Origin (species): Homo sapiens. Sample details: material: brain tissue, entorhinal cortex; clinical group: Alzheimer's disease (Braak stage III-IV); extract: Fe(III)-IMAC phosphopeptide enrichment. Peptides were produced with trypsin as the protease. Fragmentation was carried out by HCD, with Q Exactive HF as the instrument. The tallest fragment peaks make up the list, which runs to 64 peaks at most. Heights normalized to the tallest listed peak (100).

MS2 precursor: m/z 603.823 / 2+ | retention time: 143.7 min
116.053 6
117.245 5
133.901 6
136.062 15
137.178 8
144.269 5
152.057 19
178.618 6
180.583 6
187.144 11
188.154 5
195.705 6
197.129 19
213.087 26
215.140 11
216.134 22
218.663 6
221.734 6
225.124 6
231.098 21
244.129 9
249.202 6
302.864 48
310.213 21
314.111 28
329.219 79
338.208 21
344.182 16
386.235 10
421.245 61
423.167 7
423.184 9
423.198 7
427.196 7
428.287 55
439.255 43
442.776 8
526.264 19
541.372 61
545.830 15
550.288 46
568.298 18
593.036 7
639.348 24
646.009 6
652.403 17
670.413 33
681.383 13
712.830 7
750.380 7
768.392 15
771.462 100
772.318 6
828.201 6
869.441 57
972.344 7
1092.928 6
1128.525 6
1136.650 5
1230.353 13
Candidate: (-17.03)-QLITELVIS(+79.97)K, 99%
Molecular formula: C52H92N11O19P | Cleavages seen: 7 of 9 | Organism: Homo sapiens | Order not shown by the fragments: Q1-L2, S9-K10
Fragment ions:
314.111: y2 +S(+79.97)K
427.196: y3 +I
526.264: y4 +V
639.348: y5 +L
768.392: y6 +E
869.441: y7 +T
225.124: b2 +(-17.03)-QL
338.208: b3 +I
439.255: b4 +T
568.298: b5 +E
681.383: b6 +L
216.134: y2-H3PO4
329.219: y3-H3PO4
428.287: y4-H3PO4
541.372: y5-H3PO4
670.413: y6-H3PO4
750.380: y6-H2O
771.462: y7-H3PO4
386.235: y7-H3PO4++
442.776: y8-H3PO4++
421.245: b4-H2O
550.288: b5-H2O
197.129: a2
310.213: a3
187.144: internal IT-CO
213.087: internal TE-H2O
215.140: internal IT
231.098: internal TE
344.182: internal ITE